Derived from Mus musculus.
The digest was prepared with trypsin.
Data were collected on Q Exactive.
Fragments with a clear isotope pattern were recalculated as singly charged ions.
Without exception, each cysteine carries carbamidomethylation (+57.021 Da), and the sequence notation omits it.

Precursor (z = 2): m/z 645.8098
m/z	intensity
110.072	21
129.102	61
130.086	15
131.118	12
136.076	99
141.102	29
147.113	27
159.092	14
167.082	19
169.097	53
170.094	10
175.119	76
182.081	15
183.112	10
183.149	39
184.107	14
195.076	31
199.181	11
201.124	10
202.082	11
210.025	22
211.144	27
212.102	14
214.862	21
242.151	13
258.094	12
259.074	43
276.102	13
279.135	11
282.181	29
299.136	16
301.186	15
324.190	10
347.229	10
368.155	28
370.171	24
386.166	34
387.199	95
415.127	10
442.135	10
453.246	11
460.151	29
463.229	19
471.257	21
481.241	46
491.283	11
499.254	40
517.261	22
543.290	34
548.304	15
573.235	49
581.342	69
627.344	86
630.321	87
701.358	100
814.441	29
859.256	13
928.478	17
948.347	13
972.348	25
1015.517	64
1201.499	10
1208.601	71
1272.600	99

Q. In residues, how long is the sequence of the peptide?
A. Residue count: 12.

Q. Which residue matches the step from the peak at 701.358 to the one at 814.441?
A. The distance between the peaks is 113.083, which fits the residue mass of leucine or isoleucine (L/I), 113.084.

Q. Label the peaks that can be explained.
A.
m/z 701.358: y7
m/z 387.199: y3
m/z 630.321: y6
m/z 175.119: y1
m/z 1015.517: y10
m/z 573.235: b5-17
m/z 259.074: b2-17
m/z 499.254: y10-18(2+)
m/z 543.290: y5
m/z 814.441: y8
m/z 460.151: b4-17
m/z 370.171: y3-17
m/z 928.478: y9
m/z 299.136: b3-64
m/z 212.102: b2-64
m/z 276.102: b2
m/z 258.094: b2-18

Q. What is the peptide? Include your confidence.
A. QM(+15.99)SNLASGVPDR
Probability: 0.99